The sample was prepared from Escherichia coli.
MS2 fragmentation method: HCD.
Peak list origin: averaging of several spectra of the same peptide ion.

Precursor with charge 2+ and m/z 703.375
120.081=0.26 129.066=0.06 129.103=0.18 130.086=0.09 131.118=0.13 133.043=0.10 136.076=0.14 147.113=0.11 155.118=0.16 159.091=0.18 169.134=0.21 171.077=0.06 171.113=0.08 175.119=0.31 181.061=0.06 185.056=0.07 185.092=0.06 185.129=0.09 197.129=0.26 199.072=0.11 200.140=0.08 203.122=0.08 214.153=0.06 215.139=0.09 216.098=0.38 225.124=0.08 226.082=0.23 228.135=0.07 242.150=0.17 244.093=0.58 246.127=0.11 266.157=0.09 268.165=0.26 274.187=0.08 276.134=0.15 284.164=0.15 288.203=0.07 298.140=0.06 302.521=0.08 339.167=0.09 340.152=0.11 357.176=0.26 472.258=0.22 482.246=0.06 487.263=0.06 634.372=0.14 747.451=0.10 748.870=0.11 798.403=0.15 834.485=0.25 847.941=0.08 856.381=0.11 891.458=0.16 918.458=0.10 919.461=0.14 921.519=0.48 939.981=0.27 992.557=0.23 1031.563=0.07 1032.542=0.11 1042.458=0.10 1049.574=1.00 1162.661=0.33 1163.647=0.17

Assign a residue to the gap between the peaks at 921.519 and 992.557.
Observed difference: 71.038. Matching residue: alanine (A). Residue mass: 71.037.

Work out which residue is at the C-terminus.
Arginine (R).

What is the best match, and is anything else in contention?
NELGASSINFVVR
Conf.: secure

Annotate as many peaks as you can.
m/z 120.081: imm. F
m/z 129.066: int(GA)
m/z 171.113: int(LG)
m/z 175.119: y1
m/z 200.140: int(IN-CO)
m/z 216.098: a2
m/z 226.082: b2-H2O
m/z 228.135: int(IN)
m/z 242.150: int(LGA)
m/z 244.093: b2
m/z 274.187: y2
m/z 339.167: b3-H2O
m/z 340.152: b3-NH3
m/z 357.176: b3
m/z 634.372: y5
m/z 747.451: y6
m/z 834.485: y7
m/z 921.519: y8
m/z 992.557: y9
m/z 1031.563: y10-H2O
m/z 1032.542: y10-NH3
m/z 1049.574: y10
m/z 1162.661: y11
m/z 1163.647: y11 13C

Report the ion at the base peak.
The peak at m/z 1049.574 is y10: the last 10 residues (GASSINFVVR), charge 1+.